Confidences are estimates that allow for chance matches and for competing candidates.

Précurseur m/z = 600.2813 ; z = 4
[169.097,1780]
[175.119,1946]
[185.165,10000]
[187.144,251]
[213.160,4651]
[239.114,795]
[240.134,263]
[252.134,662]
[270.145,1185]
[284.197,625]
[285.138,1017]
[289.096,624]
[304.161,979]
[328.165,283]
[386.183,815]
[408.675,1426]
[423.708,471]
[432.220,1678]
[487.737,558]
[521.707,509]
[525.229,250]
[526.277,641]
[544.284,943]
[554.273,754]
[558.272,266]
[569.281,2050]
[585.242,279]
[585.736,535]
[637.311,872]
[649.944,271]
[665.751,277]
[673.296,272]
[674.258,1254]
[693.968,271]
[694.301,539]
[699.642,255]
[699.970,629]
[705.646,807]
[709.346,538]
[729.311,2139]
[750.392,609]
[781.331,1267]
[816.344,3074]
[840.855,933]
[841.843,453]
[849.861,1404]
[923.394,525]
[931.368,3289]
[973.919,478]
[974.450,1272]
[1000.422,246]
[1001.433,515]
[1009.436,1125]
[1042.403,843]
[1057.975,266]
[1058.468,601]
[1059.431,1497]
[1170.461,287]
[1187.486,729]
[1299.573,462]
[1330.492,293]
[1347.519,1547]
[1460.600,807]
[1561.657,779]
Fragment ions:
mz,ion
175.119,y1
304.161,y2
432.220,y3
569.281,y4
729.311,y5
816.344,y6
408.675,y6++
931.368,y7
1059.431,y8
1187.486,y9
1347.519,y10
674.258,y10++
1460.600,y11
1561.657,y12
781.331,y12++
849.861,y13++
923.394,y14++
973.919,y15++
1009.436,y16++
673.296,y16+++
1057.975,y17++
705.646,y17+++
213.160,b2
284.197,b3
1042.403,y8-NH3
521.707,y8-NH3++
1170.461,y9-NH3
585.242,y9-H2O++
585.736,y9-NH3++
1330.492,y10-NH3
665.751,y10-NH3++
840.855,y13-H2O++
1000.422,y16-H2O++
185.165,a2
169.097,int. AP
239.114,int. HT
240.134,int. APA
252.134,int. PAT-H2O
270.145,int. PAT
289.096,int. C(cam)Q
386.183,int. TFH
554.273,int. PATFH
1058.468,y17++ 13C
Leading candidate: VIAPATFHTIC(cam)QQDSC(cam)HQER
Estimated confidence: 0.99
PTMs: carbamidomethylation on C11 and carbamidomethylation on C16; Elemental formula: C100H156N32O33S2; Monoisotopic mass: 2397.0954 Da; Precursor mass error: +0.3 ppm; Share of listed intensity explained: 83%; Bond coverage: 18 of 19; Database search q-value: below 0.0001; Protein match: von Willebrand factor (Vwf, Q8CIZ8); Residues the ladder does not order: V1-I2

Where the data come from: The sample was obtained from Mus musculus. Sample conditions: material: inferior vena cava tissue; time: postoperative day 7. Protease used: trypsin. Instrument for these spectra: Q Exactive HF.